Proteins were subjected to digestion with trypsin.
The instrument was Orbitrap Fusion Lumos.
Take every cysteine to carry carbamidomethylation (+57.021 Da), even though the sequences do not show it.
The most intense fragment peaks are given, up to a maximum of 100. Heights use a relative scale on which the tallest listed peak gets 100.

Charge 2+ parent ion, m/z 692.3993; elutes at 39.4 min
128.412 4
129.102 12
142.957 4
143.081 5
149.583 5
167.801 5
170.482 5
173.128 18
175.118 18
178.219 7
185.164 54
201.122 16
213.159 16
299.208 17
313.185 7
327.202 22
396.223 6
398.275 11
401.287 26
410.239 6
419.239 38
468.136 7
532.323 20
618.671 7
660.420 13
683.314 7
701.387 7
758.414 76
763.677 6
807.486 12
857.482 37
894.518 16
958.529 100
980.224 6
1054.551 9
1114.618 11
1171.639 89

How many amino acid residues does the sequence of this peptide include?
Residue count: 14.

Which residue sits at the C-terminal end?
Arginine (R).

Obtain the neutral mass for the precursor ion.
1382.784 Da = 2 × (m/z − 1.00728).

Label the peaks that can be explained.
int(VT-CO): 173.128
y1: 175.118
a2: 185.164
int(VT): 201.122
b2: 213.159
a4: 299.208
b4: 327.202
y3: 401.287
y6: 701.387
y7: 758.414
y8: 857.482
y9: 958.529
y11: 1114.618
y12: 1171.639

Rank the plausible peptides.
VLGGVTVGNADLIR (confident)

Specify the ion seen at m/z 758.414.
At m/z 758.414: y7, corresponding to the last 7 residues (GNADLIR), charge 1+.

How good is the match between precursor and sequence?
m/z calculated: 692.4014. Resulting error: -3.0 ppm.